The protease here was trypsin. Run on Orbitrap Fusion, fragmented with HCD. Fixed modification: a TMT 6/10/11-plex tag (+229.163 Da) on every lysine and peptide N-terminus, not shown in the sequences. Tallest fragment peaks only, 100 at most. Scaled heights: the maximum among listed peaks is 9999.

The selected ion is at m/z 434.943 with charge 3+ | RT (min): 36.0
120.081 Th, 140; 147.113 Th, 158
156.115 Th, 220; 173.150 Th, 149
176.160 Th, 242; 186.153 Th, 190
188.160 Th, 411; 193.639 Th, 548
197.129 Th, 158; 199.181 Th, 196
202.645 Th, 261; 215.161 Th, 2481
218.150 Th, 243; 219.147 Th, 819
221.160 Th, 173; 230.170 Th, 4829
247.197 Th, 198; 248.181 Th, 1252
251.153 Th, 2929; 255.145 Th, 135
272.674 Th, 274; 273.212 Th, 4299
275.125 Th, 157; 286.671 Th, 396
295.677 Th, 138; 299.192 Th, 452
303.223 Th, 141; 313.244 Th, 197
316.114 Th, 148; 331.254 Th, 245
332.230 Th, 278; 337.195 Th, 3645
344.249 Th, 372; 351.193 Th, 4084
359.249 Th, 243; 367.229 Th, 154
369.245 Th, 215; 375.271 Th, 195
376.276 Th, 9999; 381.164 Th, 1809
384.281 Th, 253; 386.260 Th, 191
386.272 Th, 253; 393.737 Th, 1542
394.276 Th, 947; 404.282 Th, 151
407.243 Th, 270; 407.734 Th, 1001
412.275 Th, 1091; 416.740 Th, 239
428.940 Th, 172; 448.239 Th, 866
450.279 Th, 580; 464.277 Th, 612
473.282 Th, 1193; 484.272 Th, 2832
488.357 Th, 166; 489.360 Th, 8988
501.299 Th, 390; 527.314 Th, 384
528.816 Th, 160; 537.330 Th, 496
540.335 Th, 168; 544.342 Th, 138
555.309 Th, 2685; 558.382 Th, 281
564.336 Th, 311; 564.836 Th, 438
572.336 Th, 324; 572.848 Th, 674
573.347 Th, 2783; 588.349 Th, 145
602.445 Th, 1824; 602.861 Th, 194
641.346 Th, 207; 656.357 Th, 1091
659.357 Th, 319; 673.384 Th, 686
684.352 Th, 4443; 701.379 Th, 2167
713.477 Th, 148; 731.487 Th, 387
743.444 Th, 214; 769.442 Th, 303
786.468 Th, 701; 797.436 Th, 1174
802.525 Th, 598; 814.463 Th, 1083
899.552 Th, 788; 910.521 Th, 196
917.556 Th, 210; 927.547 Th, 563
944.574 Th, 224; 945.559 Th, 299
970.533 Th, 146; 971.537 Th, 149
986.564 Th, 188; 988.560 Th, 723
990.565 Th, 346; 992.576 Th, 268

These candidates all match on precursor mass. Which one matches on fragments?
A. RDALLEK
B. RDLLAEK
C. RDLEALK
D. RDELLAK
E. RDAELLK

E
Matched b and y ions: 12 for A, 9 for B, 12 for C, 9 for D and 18 for E.

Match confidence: 99%
Ion assignments: y1+ = 376.276, y2+ = 489.360, cleaved tag = 230.170, b4-NH3+ = 684.352, b4++ = 351.193, b2++ = 251.153, b2-NH3+ = 484.272, b3-NH3+ = 555.309, b4+ = 701.379, y3+ = 602.445, b5-NH3+ = 797.436, b5+ = 814.463, b5++ = 407.734, a6+ = 899.552, a5+ = 786.468, a4+ = 673.384, b6++ = 464.277, y5+ = 802.525, y6-H2O++ = 450.279, b6+ = 927.547, b1++ = 193.639, b3++ = 286.671, b2+ = 501.299, y4+ = 731.487, b3+ = 572.336, b1+ = 386.272, y1-NH3+ = 359.249, y6+ = 917.556, b6-NH3+ = 910.521, precursor-H2O+++ = 428.940, y4-H2O+ = 713.477, DAE internal = 316.114, a3+ = 544.342